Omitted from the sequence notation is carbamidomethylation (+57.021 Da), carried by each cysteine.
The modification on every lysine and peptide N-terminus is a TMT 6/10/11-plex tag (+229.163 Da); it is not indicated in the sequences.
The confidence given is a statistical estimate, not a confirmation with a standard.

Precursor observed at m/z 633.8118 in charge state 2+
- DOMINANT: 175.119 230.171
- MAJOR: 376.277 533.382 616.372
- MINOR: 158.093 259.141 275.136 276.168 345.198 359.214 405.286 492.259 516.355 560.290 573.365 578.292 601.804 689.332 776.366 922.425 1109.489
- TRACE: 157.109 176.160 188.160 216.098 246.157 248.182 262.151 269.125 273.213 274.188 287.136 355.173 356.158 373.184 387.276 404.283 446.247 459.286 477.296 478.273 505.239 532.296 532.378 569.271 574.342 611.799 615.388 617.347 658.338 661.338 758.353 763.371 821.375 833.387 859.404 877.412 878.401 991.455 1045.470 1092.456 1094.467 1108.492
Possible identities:
* DTNESTNTR: secure, 99%
Elemental formula: C46[13C]4H84N15[15N]O22
Precursor error: +3.1 ppm
Matched intensity: 47%
Backbone bonds with an ion: 8 of 8
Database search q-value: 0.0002
Source protein: Transmembrane emp24 domain-containing protein 10 (Tmed10, Q9D1D4)
Position in protein: 177-185
Species: Mus musculus
Neutral mass: 1265.609 Da
Peak assignments: 157.109: y1-H2O, 158.093: y1-NH3, 175.119: y1, 230.171: whole tag, 259.141: y2-NH3, 276.168: y2, 345.198: b1, 373.184: y3-NH3, 446.247: b2, 532.296: a3, 560.290: b3, 578.292: y5, 661.338: a4, 689.332: b4, 758.353: b5-H2O, 776.366: b5, 821.375: y7, 859.404: b6-H2O, 877.412: b6, 922.425: y8, 991.455: b7

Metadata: The material is from Mus musculus. Mouse model of Parkinson disease expressing A53T alpha-synuclein was compared with the same model carrying a mild mitochondrial protein import clogger (Ant1 mutant). Detergent-insoluble fractions of spinal cord were analysed by TMT proteomics to find co-aggregating mitochondrial proteins. Experimental condition: material: spinal cord, Triton X-100 insoluble fraction; extract: 0.5% Triton X-100 insoluble fraction. Enzymatic digestion was performed using trypsin. Which instrument? Orbitrap Fusion Lumos.